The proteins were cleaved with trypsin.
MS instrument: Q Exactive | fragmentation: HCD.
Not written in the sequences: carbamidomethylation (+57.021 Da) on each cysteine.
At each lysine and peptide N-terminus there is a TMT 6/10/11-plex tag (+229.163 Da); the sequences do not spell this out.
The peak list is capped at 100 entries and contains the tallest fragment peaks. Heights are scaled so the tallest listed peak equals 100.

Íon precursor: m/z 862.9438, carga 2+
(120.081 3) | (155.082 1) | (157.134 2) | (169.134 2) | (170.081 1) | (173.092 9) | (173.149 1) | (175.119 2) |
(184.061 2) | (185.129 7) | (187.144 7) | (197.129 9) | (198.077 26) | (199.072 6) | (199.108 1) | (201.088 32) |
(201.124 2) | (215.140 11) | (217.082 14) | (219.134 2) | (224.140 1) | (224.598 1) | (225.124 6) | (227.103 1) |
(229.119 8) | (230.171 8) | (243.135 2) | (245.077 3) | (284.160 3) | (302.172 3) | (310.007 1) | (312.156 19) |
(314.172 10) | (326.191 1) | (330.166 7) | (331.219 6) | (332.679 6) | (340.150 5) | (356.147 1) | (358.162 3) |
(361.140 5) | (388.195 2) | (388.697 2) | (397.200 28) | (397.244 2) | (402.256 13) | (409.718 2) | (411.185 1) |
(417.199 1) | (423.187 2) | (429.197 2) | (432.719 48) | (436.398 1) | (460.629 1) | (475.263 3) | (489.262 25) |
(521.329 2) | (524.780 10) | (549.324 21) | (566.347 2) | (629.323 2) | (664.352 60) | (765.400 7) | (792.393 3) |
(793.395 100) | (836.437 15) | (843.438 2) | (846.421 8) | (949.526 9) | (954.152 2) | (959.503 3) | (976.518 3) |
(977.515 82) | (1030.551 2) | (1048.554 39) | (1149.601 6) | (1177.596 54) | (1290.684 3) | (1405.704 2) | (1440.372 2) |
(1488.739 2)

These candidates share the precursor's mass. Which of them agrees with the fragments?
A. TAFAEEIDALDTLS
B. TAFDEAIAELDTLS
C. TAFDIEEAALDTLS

TAFDEAIAELDTLS, option B. b and y ions with a match: 7 for A, 11 for B and 8 for C.

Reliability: 0.99
Assignments: {"120.081": "F immonium", "157.134": "int. AI-CO", "173.092": "int. EA-CO", "185.129": "int. AI", "187.144": "int. TL-CO", "197.129": "int. TL-H2O", "199.072": "int. DT-H2O", "201.088": "int. EA", "201.124": "y2-H2O", "215.140": "int. TL", "217.082": "int. DT", "219.134": "y2", "225.124": "int. EL-H2O", "229.119": "int. LD", "230.171": "cleaved tag", "243.135": "int. EL", "245.077": "int. DE", "302.172": "y3-H2O", "312.156": "int. LDT-H2O", "314.172": "int. EAI", "330.166": "int. LDT", "331.219": "b1", "340.150": "int. ELD-H2O", "358.162": "int. ELD", "402.256": "b2", "417.199": "y4-H2O", "429.197": "int. DEAI", "521.329": "a3", "549.324": "b3", "664.352": "b4", "765.400": "a5", "793.395": "b5", "846.421": "b6-H2O", "949.526": "a7", "959.503": "b7-H2O", "977.515": "b7", "1030.551": "b8-H2O", "1048.554": "b8", "1149.601": "a9", "1177.596": "b9", "1290.684": "b10", "1405.704": "b11", "1488.739": "b12-H2O"}